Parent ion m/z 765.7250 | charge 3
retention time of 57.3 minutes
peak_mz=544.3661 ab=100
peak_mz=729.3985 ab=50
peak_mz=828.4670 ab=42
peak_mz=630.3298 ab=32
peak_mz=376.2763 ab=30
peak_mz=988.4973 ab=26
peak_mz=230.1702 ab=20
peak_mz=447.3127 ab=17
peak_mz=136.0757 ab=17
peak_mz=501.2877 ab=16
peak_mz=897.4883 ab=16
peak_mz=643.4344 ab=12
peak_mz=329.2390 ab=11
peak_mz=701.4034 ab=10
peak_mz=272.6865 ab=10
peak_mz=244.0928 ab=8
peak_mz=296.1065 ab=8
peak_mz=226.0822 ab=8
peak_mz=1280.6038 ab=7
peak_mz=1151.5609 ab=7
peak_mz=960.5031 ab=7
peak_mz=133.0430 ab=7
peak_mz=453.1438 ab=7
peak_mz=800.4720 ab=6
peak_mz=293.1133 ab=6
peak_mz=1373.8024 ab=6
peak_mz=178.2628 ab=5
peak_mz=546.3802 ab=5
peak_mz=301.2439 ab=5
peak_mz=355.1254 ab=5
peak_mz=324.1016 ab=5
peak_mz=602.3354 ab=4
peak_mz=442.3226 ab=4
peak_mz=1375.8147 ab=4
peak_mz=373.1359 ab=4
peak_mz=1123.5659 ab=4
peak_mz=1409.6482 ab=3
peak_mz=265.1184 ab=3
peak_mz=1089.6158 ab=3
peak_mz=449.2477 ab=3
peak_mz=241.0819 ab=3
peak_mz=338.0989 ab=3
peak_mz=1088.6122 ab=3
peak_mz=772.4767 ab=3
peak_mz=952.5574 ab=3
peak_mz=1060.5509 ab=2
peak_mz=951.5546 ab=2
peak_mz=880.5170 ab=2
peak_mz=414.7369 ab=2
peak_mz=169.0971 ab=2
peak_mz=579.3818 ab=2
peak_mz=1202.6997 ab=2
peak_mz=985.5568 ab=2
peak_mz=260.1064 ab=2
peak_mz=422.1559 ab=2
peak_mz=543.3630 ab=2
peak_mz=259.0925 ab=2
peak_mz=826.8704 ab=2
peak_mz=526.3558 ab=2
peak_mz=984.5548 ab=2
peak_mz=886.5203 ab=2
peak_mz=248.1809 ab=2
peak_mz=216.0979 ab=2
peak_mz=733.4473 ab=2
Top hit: (+229.16)-VGDEVVC(+57.02)YEENEVPAK(+229.16)
Certainty: firm, 99%
Mods: a TMT 6/10/11-plex tag on the N-terminus, carbamidomethylation on C7 and a TMT 6/10/11-plex tag on K16; Theoretical neutral mass: 2294.1506 Da; Error: +1.1 ppm; Backbone bonds with an ion: 14 of 15; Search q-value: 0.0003; Measured neutral mass: 2294.153 Da
Explained peaks: immonium C(cam) at 133.0430 | immonium Y at 136.0757 | int. PA at 169.0971 | int. EN-28 at 216.0979 | int. EN-18 at 226.0822 | whole tag at 230.1702 | int. EE-18 at 241.0819 | int. EN at 244.0928 | int. EE at 259.0925 | int. VC(+57.02) at 260.1064 | int. YE-28 at 265.1184 | y3(2+) at 272.6865 | int. YE at 293.1133 | int. C(+57.02)Y-28 at 296.1065 | a1 at 301.2439 | int. C(+57.02)Y at 324.1016 | b1 at 329.2390 | int. EEN-18 at 355.1254 | int. EEN at 373.1359 | y1 at 376.2763 | int. YEE at 422.1559 | y2 at 447.3127 | int. C(+57.02)YE at 453.1438 | b3 at 501.2877 | y3-18 at 526.3558 | y3 at 544.3661 | a4 at 602.3354 | b4 at 630.3298 | y4 at 643.4344 | a5 at 701.4034 | b5 at 729.3985 | y5 at 772.4767 | a6 at 800.4720 | b6 at 828.4670 | y6 at 886.5203 | a7 at 960.5031 | b7 at 988.4973 | a8 at 1123.5659 | b8 at 1151.5609 | b9 at 1280.6038 | b10 at 1409.6482

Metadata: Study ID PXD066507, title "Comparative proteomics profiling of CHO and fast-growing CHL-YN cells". The sample derives from Cricetulus griseus. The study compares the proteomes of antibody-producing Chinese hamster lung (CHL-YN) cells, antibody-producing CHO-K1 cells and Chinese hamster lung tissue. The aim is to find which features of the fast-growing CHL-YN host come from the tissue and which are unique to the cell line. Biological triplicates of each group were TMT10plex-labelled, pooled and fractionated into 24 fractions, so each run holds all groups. Conditions of this sample: tmt channels: CHO-K1-IgG cells, CHL-YN-IgG cells, lung tissue (triplicates); fraction: 23. Proteolysis: trypsin. The peptide ions were fragmented by HCD; the mass spectrometer was Orbitrap Fusion Lumos.